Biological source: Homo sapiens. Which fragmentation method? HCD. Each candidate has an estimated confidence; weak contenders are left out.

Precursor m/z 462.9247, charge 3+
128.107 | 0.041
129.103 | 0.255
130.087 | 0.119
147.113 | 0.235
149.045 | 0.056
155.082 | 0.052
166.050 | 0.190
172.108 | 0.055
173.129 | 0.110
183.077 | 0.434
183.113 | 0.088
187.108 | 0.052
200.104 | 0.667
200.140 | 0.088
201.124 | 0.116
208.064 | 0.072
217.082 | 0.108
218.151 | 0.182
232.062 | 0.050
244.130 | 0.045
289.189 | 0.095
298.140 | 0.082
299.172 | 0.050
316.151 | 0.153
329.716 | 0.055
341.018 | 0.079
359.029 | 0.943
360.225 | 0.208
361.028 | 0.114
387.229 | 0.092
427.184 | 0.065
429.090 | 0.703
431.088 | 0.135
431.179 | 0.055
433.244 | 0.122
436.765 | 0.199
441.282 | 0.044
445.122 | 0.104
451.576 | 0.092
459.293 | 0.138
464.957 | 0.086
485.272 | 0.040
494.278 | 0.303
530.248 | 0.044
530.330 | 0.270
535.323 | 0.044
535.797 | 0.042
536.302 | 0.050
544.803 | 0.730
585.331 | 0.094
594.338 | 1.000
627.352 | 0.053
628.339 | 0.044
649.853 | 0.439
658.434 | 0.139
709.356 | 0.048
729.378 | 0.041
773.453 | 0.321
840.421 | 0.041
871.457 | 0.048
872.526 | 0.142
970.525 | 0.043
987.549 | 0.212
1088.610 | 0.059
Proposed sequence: AQVTDVDKAVAAAK (0.99)
Mods: none
Calculated monoisotopic mass: 1385.7514 Da
Backbone bonds with an ion: 12 of 13
Protein: Cytosolic 10-formyltetrahydrofolate dehydrogenase (ALDH1L1, O75891)
Position in protein: 456-469
Ions assigned: 129.103 y1-H2O; 130.087 y1-NH3; 147.113 y1; 172.108 a2; 183.077 b2-NH3; 200.104 b2; 200.140 y2-H2O; 201.124 y2-NH3; 217.082 TD internal; 218.151 y2; 244.130 DK internal; 289.189 y3; 298.140 VTD-H2O internal; 299.172 b3; 316.151 VTD internal; 329.716 y7^2; 360.225 y4; 387.229 y8^2; 431.179 TDVD internal; 436.765 y9^2; 459.293 y5; 485.272 y10-H2O^2; 494.278 y10^2; 530.330 y6; 535.797 y11-H2O^2; 536.302 y11-H2O^2 13C; 544.803 y11^2; 585.331 y12-H2O^2; 594.338 y12^2; 649.853 y13-NH3^2; 773.453 y8; 872.526 y9; 970.525 y10-NH3; 987.549 y10